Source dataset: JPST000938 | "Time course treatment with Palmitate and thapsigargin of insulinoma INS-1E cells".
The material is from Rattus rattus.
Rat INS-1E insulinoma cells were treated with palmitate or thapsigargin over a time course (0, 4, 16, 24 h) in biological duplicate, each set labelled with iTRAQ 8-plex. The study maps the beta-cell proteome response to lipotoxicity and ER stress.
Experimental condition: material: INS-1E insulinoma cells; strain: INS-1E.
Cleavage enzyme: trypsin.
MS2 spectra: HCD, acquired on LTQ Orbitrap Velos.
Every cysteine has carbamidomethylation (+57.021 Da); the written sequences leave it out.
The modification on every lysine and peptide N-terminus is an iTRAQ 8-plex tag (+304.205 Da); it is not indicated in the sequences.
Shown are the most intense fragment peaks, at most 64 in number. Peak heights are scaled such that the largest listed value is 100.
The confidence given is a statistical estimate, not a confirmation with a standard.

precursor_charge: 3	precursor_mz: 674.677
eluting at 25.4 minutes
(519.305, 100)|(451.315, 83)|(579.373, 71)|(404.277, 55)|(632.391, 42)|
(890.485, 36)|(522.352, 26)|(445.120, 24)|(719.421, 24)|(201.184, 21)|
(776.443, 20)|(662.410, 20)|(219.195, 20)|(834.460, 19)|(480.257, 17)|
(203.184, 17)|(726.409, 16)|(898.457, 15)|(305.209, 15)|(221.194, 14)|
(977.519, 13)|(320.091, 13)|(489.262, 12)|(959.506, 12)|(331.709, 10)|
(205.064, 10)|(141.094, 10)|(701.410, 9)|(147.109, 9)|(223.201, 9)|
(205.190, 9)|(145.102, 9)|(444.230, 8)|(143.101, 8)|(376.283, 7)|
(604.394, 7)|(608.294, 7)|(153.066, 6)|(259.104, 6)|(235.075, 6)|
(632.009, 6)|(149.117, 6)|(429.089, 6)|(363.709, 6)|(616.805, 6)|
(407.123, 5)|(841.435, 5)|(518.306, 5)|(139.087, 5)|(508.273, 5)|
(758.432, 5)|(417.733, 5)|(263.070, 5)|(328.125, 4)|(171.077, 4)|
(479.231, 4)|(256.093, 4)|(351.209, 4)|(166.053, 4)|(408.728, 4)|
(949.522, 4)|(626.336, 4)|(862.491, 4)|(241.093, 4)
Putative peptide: VDISGNSM[+15.9949]GDM[+15.9949]GAK (99%)
Mods: oxidation on M8 and oxidation on M11
Calculated monoisotopic mass: 2021.0019 Da
Explained intensity: 71%
Bonds covered: 13 of 13
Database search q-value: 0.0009
Protein: Capping protein regulator and myosin 1 linker 1 (Carmil1, A0A8I6A2B1)
Order taken from the database: none
Marked peaks: 451.315 [y1]; 522.352 [y2]; 579.373 [y3]; 726.409 [y4]; 363.709 [y4^2]; 841.435 [y5]; 898.457 [y6]; 404.277 [b1]; 519.305 [b2]; 632.391 [b3]; 719.421 [b4]; 776.443 [b5]; 890.485 [b6]; 977.519 [b7]; 662.410 [y4-CH4SO]; 331.709 [y4-CH4SO^2]; 834.460 [y6-CH4SO]; 701.410 [b4-H2O]; 758.432 [b5-H2O]; 959.506 [b7-H2O]; 376.283 [a1]; 604.394 [a3]; 862.491 [a6]; 949.522 [a7]; 205.064 [internal-M[+15.9949]G]; 235.075 [internal-SM[+15.9949]]; 241.093 [internal-SGN-H2O]; 259.104 [internal-SGN]; 263.070 [internal-DM[+15.9949]]; 320.091 [internal-M[+15.9949]GD]; 407.123 [internal-SM[+15.9949]GD]; 305.209 [tag ion]